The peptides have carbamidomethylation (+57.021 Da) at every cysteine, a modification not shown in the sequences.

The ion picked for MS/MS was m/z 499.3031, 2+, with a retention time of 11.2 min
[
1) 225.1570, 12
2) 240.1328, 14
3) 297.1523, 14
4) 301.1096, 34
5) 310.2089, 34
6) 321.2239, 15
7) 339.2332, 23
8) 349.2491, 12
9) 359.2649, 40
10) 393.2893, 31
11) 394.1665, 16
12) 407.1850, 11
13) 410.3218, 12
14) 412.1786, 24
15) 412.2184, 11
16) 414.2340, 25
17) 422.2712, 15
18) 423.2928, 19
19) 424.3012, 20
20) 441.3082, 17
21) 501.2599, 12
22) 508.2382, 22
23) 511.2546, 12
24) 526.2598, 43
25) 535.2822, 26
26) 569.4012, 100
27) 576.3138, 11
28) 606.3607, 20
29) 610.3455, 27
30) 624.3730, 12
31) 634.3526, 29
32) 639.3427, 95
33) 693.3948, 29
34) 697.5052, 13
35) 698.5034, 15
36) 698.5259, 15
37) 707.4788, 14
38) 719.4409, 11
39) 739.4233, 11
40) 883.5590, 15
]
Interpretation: NGEKPIVLK
Assignment confidence: probable, 95%
Competing matches: -
Elemental formula: C45H80N12O13
Calculated mass: 996.5968 Da
Mass error: -5.1 ppm
Explained intensity: 46%
Bonds covered: 5 of 8
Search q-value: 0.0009
Neutral mass: 996.592 Da
Order taken from the database: G2-E3, V7-K9
Labelled peaks: 359.26 -> y3, 569.40 -> y5, 349.25 -> y6^2+, 883.56 -> y8, 301.11 -> b3, 526.26 -> b5, 639.34 -> b6, 412.18 -> b4-17, 310.21 -> internal PIV, 412.22 -> internal GEKP, 423.29 -> internal PIVL

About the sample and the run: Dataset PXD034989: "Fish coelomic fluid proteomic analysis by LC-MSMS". Digest: trypsin. Measured on timsTOF Pro.